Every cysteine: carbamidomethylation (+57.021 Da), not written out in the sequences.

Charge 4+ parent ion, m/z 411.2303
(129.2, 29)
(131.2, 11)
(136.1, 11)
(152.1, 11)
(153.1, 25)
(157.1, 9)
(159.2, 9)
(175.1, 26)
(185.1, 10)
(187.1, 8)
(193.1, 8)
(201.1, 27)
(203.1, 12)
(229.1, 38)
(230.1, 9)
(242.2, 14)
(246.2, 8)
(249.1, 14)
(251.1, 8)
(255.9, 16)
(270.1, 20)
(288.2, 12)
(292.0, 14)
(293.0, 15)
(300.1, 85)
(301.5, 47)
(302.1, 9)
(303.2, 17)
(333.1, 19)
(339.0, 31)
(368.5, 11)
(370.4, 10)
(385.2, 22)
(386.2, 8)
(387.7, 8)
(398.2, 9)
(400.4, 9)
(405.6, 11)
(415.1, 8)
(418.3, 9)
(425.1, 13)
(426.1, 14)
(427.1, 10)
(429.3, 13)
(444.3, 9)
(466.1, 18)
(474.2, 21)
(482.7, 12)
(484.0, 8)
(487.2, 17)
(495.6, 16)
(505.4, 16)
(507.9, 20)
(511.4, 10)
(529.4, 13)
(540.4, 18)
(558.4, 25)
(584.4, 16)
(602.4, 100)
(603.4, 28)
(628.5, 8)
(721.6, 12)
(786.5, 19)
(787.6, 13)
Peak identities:
303.2	y2 +RK
418.3	y3 +D
505.4	y4 +S
602.4	y5 +P
786.5	y7 +AI
507.9	y9++ +PM
339.0	y9+++
242.2	b2 +LK
529.4	b5 +GET
628.5	b6 +V
603.4	y5 isotope
Best match: LKGETVPMAIPSDRK
Assignment confidence: 99%
Also possible: none found
PTMs: none
Molecular formula: C71H124N20O22S
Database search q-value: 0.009
Protein match: Septum site-determining protein MinD (minD, A0A1S1P9K6)
Position in protein: 245-259
Taxon: Methylorubrum extorquens

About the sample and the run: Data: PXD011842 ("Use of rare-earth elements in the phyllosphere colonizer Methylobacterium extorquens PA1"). Source organism: Methylorubrum extorquens PA1. The sample: strain: PA1; material: bacterial cells. Protein cleavage by trypsin. Instrument: Orbitrap Fusion (fragmentation by HCD). Low-resolution MS/MS; allow 0.5 m/z on fragment masses.